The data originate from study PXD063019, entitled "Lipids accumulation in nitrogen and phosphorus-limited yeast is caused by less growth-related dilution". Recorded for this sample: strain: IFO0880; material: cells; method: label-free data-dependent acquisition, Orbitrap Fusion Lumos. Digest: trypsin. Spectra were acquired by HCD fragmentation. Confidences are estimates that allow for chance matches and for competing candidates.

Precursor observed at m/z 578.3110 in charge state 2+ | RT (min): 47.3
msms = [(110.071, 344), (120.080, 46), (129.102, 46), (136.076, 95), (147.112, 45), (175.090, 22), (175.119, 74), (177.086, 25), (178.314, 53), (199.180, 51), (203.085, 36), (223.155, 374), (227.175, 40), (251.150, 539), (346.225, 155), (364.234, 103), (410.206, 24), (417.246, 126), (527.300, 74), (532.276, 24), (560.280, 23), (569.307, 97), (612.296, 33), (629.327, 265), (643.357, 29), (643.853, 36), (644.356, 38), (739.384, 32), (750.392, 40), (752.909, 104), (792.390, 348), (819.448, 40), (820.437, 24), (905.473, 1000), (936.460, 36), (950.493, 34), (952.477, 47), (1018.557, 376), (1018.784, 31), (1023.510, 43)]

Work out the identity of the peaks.
imm(H): 110.071
imm(Y): 136.076
y_1: 175.119
int(LL-CO): 199.180
a_2: 223.155
int(LL): 227.175
b_2: 251.150
b_3-H2O: 346.225
b_3: 364.234
y_3: 417.246
b_4: 527.300
y_4: 532.276
parent-H2O++: 569.307
y_5-NH3: 612.296
y_5: 629.327
b_6: 739.384
y_6: 792.390
y_7: 905.473
y_8: 1018.557

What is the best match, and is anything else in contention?
HLLYPDIER
Reliability: 99%

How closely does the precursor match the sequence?
The mass error is -0.8 ppm, as the calculated m/z is 578.3115.

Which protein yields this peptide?
Malic enzyme (AAT19DRAFT_12761, A0A2T0ACK8, Rhodotorula toruloides), residues 503 to 511 (other genes whose proteins hold it: 3).